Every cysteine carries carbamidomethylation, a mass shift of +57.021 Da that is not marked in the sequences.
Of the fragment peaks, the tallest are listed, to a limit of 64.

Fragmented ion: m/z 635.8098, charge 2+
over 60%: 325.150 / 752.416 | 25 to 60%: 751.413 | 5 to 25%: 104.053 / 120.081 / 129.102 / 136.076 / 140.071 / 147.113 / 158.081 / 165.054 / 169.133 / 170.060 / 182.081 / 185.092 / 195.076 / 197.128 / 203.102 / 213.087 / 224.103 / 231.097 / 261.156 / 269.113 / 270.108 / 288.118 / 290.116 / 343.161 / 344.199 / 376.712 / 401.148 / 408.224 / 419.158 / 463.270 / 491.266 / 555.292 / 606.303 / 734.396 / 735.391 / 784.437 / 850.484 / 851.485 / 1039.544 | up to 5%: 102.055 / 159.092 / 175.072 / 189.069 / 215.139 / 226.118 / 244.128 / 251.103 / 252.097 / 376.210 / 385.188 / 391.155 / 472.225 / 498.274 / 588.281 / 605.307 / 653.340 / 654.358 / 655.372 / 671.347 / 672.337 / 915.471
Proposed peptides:
- KSAPWTLMSSY, 90%
Modified residues: none | Formula: C58H87N13O17S | Theoretical neutral mass: 1269.6064 Da | Precursor error: -1.0 ppm | Share of listed intensity explained: 11% | Residues whose order the peaks leave open: K1-T6
Fragment assignments:
| m/z | ion |
|---|---|
| 104.053 | immonium M |
| 136.076 | immonium Y |
| 159.092 | immonium W |
| 182.081 | y(1) |
| 251.103 | y(2)-H2O |
| 269.113 | y(2) |
| 653.340 | b(6)-H2O |
| 671.347 | b(6) |
| 784.437 | b(7) |
| 915.471 | b(8) |

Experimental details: The sample was taken from Segatella baroniae B14. Prevotella bryantii B14 was grown anaerobically with or without monensin (ethanol vehicle control) and sampled over 72 h for label-free proteomics. The design compares monensin-treated and control cultures across time points, with triplicate cultures. Experimental condition: strain: B14; material: cells; medium: M2-B. Peptides were generated by digestion with trypsin. Spectra from Q Exactive HF, fragmentation method HCD.